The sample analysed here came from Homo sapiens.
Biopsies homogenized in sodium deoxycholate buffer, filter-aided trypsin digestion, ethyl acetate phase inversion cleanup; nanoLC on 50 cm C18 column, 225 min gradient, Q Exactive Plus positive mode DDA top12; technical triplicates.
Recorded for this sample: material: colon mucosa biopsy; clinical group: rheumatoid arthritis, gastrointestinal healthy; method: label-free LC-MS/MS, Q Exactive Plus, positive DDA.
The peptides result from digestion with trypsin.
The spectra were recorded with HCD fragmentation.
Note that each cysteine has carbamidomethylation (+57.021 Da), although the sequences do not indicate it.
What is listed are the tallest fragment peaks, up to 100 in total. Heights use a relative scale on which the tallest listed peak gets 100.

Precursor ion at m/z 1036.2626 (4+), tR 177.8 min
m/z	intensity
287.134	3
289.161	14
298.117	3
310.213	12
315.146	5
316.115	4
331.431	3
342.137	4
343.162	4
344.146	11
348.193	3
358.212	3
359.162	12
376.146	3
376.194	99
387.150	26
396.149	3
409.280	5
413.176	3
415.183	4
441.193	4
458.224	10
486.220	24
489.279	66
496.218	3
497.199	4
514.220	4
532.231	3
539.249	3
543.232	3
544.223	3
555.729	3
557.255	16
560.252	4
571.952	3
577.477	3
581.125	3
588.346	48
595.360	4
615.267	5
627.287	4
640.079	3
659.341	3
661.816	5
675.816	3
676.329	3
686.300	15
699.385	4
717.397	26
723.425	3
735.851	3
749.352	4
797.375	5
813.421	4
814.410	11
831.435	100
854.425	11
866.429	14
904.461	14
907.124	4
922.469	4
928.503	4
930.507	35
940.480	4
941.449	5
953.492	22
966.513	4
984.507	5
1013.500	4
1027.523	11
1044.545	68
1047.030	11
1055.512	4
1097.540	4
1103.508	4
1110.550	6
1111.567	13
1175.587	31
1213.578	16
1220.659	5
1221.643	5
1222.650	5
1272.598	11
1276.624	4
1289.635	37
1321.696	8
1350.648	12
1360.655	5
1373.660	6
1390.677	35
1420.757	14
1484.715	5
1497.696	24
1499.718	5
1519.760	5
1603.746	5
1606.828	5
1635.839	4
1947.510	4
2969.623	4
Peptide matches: {"AADEVAEGKLNDHFPLVVWQTGSGTQTNMNVNEVISNR selected as M+1": "90%"}
PTMs: none | Calculated mass: 4139.9971 Da | Intensity explained: 76% | Bond coverage: 22 of 37 | Source protein: Fumarate hydratase, mitochondrial (FH, P07954) | Residues: 123-160 | Species: Homo sapiens | Precursor neutral mass: 4141.021 Da (M+1 peak)
Fragment annotation: y2 = 289.161; y3 = 376.194; y4 = 489.279; y5 = 588.346; y6 = 717.397; y7 = 831.435; y8 = 930.507; y9 = 1044.545; y10 = 1175.587; y11 = 1289.635; y12 = 1390.677; b4 = 387.150; b5 = 486.220; b6 = 557.255; b7 = 686.300; b10 = 984.507; b12 = 1213.578; b13 = 1350.648; b13(2+) = 675.816; b14 = 1497.696; b14(2+) = 749.352; b16(2+) = 854.425; b18(2+) = 953.492; b20(2+) = 1110.550; y3-NH3 = 359.162; y6-H2O = 699.385; y7-H2O = 813.421; y7-NH3 = 814.410; y9-NH3 = 1027.523; y11-NH3 = 1272.598; y12-NH3 = 1373.660; b6-H2O = 539.249; a5 = 458.224; internal-QTG = 287.134; internal-PLV = 310.213; internal-WQ = 315.146; internal-ADE = 316.115; internal-LND = 343.162; internal-DEV = 344.146; internal-FPL = 358.212; internal-PLVV = 409.280; internal-ADEV = 415.183; internal-PLVVW = 595.360; internal-PLVVWQ = 723.425